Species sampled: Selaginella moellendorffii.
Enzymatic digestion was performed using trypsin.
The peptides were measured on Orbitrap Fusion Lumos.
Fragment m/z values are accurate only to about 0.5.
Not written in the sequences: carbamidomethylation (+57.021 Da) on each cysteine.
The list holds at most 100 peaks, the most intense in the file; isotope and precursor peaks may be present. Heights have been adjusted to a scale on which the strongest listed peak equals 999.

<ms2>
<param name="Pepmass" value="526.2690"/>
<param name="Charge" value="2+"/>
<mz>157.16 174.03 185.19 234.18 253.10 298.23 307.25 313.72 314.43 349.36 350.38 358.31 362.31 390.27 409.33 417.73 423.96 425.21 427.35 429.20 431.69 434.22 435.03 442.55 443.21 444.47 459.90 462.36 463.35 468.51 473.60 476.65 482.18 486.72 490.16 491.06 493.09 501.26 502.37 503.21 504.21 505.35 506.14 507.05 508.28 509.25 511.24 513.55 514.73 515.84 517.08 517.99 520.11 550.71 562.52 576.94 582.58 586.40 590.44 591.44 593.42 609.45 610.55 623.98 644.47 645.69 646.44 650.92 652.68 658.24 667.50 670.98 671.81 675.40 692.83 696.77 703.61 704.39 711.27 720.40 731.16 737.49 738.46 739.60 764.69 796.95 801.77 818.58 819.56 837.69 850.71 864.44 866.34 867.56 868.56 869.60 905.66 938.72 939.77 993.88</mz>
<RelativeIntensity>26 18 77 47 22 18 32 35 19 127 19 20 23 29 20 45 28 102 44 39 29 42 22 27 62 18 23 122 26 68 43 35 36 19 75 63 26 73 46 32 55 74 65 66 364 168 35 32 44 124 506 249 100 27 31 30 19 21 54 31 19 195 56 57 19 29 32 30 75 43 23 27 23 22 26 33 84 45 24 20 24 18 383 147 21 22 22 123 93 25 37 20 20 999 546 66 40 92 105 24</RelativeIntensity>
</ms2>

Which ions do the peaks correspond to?
m/z 234.18: y2
m/z 349.36: y3
m/z 462.36: y4
m/z 609.45: y5
m/z 738.46: y6
m/z 867.56: y7
m/z 938.72: y8
m/z 185.19: b2
m/z 443.21: b4
m/z 590.44: b5
m/z 703.61: b6
m/z 818.58: b7
m/z 905.66: b8
m/z 425.21: b4-H2O or y7-H2O²⁺
m/z 517.08: prec-H2O²⁺
m/z 350.38: y3 isotope
m/z 463.35: y4 isotope
m/z 610.55: y5 isotope
m/z 739.60: y6 isotope
m/z 868.56: y7 isotope

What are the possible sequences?
LAEEFLDSK
Certainty: near certain, 99%

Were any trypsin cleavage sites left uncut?
No missed cleavages.